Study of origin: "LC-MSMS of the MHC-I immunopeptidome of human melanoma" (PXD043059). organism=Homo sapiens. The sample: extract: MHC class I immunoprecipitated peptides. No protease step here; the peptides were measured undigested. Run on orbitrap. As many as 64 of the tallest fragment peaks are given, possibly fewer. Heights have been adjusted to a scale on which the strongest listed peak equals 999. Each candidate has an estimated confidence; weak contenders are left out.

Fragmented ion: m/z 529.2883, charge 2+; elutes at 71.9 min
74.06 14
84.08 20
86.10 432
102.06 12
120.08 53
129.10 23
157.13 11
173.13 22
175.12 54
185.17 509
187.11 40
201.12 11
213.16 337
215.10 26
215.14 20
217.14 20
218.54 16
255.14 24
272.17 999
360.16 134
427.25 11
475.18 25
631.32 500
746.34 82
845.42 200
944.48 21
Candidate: IVVDPFDPR
Confidence: very strong
Error: +1.6 ppm | Explained intensity: 95% | Bond coverage: 6 of 8 | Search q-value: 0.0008 | Protein: E3 ubiquitin-protein ligase CBL (CBL, P22681) | Species: Homo sapiens | Neutral mass: 1056.562 Da | Residues the ladder does not order: P5-D7
Marked peaks:
272.17: y2+
185.17: a2+
631.32: y5+
86.10: immonium L/I
213.16: b2+
845.42: y7+
360.16: internal DPF
746.34: y6+
175.12: y1+
120.08: immonium F
187.11: internal VD-CO
215.10: internal VD
475.18: internal DPFD
255.14: y2-NH3+
944.48: y8+
427.25: b4+